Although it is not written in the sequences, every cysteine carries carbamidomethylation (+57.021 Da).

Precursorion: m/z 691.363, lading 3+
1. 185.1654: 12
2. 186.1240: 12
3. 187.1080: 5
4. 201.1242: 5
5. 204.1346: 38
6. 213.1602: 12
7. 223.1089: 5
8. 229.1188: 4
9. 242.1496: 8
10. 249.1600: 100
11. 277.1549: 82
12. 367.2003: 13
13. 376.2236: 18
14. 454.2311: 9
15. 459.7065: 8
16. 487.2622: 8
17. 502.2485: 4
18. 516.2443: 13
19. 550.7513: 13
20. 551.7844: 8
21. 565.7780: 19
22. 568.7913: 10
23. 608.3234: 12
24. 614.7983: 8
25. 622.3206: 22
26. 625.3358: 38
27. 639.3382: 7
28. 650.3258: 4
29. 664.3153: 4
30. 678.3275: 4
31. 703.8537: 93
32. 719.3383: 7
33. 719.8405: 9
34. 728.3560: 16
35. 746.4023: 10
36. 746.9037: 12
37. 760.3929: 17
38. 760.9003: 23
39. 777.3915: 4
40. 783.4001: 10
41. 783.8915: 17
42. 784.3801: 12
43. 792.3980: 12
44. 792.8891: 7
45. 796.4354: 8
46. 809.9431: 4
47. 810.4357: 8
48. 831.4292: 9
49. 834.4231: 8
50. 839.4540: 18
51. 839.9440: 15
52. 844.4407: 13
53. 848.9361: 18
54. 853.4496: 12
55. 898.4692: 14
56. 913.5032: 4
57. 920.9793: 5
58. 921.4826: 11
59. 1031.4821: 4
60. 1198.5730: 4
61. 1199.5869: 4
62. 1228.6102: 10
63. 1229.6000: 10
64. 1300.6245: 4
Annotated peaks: 185.17 (LV-CO internal), 186.12 (y2-H2O), 187.11 (y2-NH3), 204.13 (y2), 213.16 (LV internal), 242.15 (LQ internal), 249.16 (a2), 277.15 (b2), 367.20 (y3), 376.22 (b3), 454.23 (y4), 614.80 (y11²⁺), 650.33 (y12²⁺), 719.84 (y14-NH3²⁺), 728.36 (y14²⁺), 792.40 (y15²⁺), 848.94 (y16²⁺), 898.47 (y17²⁺)
Best hit: YLVLQGVAPGQLELVSYGK with a calcium ion in place of two protons (+37.947 Da); the site is not settled
Est. probability: 90%

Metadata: Protease used: trypsin. Instrument: Q Exactive (fragmentation by HCD).